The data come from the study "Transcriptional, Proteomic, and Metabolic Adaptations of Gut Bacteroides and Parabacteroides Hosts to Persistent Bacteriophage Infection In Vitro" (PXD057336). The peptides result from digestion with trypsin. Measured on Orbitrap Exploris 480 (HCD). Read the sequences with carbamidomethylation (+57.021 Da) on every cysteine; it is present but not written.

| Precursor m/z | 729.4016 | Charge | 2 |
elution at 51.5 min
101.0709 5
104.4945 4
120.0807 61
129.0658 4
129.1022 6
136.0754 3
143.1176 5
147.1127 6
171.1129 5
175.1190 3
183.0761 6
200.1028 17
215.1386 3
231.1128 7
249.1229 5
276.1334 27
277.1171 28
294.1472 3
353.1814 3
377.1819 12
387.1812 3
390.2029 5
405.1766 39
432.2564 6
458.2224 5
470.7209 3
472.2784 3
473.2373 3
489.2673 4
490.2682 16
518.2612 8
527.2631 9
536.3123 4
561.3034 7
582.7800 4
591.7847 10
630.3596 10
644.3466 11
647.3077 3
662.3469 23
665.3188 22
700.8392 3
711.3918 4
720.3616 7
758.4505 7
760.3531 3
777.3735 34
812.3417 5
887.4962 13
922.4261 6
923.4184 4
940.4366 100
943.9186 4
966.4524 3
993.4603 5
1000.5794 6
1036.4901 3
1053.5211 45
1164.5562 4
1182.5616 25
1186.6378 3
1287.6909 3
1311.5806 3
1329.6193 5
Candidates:
1. AVTDAIEKGTPISR, probable
Mods: none; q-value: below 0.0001; Observed mass: 1456.789 Da; Order not shown by the fragments: A1-V2, G9-S13
Labelled peaks:
143.1176	a2
171.1129	b2
175.1190	y1
458.2224	b5
536.3123	y10(2+)
630.3596	y6
644.3466	y12(2+)
758.4505	y7
887.4962	y8
1000.5794	y9
1186.6378	y11
1287.6909	y12
Further peaks fit a co-eluting peptide: GAFEIYDTEREK (2+, m/z 729.35): b2 129.0658, y1 147.1127, b3 276.1334, b4 405.1766, y3 432.2564, b5 518.2612, y4 561.3034, y5 662.3469, y6 777.3735, y7 940.4366, y8 1053.5211, y9 1182.5616, b11 1311.5806